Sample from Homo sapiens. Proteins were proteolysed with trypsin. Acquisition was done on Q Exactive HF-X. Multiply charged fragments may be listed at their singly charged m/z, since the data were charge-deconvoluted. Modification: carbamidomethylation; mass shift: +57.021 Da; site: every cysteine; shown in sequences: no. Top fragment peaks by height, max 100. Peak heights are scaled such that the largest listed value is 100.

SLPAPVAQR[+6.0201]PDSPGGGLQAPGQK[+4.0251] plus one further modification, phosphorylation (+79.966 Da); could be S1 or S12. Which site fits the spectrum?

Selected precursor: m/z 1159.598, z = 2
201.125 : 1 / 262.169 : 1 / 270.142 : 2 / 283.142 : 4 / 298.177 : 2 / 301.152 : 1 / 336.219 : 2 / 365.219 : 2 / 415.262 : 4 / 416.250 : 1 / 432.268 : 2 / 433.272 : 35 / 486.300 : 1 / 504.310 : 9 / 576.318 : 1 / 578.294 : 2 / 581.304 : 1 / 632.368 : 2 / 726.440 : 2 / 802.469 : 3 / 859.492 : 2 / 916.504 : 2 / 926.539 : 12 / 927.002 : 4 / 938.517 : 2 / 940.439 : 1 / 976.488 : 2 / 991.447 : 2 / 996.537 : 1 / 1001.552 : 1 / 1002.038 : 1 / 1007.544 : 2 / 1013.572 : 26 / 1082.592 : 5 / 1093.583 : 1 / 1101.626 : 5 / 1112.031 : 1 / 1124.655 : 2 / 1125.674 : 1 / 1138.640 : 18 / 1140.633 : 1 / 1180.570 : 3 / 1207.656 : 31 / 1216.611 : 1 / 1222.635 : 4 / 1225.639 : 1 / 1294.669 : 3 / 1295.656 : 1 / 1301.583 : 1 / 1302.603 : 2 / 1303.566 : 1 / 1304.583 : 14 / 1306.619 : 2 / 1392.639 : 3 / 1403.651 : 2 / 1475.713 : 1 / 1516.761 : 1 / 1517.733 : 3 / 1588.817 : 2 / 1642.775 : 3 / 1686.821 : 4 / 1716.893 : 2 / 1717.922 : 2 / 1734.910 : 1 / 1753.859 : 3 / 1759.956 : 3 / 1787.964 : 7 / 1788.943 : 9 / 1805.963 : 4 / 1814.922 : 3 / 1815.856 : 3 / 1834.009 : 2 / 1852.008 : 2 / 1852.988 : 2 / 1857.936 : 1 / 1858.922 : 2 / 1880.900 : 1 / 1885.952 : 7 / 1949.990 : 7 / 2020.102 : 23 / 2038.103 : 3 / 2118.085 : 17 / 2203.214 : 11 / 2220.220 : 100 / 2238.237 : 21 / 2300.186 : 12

The modification resides on S12; written in full, SLPAPVAQR[+6.0201]PDS[+79.9663]PGGGLQAPGQK[+4.0251]. Localization to S12 is in line with b9+ at 926.539, b11+ at 1138.640 and y21+ at 2118.085; localization to S1 is not.

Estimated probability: 0.99
Ions assigned: 336.219 (y3+); 433.272 (y4+); 504.310 (y5+); 632.368 (y6+); 802.469 (y8+); 859.492 (y9+); 916.504 (y10+); 1013.572 (y11+); 1180.570 (y12+); 1392.639 (y14+); 1753.859 (y17+); 1949.990 (y19+); 2118.085 (y21+); 201.125 (b2+); 298.177 (b3+); 926.539 (b9+); 1138.640 (b11+); 1686.821 (b17+); 1814.922 (b18+); 1885.952 (b19+); 262.169 (y2-NH3+); 415.262 (y4-H2O+); 416.250 (y4-NH3+); 996.537 (y11-NH3+); 1082.592 (y12-H3PO4+); 1294.669 (y14-H3PO4+); 1852.008 (y19-H3PO4+); 2020.102 (y21-H3PO4+); 1207.656 (b12-H3PO4+); 1716.893 (b18-H3PO4+); 1787.964 (b19-H3PO4+); 1857.936 (a19+); 283.142 (PGQ internal); 365.219 (PAPV internal)